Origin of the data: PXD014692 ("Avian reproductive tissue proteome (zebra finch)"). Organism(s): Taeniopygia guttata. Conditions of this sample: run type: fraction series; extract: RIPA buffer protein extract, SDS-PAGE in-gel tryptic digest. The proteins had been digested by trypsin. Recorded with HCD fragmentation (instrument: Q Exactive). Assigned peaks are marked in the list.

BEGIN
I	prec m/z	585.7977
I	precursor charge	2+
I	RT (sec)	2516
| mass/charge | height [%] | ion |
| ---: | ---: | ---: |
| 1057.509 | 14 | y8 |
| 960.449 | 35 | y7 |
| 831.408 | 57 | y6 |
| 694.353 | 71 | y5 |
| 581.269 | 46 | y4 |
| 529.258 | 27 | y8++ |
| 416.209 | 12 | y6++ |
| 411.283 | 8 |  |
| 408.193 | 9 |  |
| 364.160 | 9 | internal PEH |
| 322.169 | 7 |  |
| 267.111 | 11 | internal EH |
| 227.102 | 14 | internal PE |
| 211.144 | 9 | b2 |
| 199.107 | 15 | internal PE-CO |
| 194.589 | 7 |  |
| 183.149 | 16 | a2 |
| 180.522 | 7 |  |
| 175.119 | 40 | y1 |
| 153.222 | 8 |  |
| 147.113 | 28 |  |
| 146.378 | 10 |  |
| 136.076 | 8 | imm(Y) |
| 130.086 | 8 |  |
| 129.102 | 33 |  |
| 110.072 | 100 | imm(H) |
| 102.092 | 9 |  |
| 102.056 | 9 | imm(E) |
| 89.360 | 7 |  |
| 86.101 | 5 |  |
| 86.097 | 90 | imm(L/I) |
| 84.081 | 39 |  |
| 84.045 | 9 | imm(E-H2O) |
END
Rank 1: LPEHLYNER (confidence 99%)
Mods: none
Elemental formula: C52H79N15O16
Theoretical neutral mass: 1169.5829 Da
Error: -1.8 ppm
Share of listed intensity explained: 76%
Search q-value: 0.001
Protein: Cytochrome b-c1 complex subunit 7 (LOC100219261, B5FZH4)
Species: Taeniopygia guttata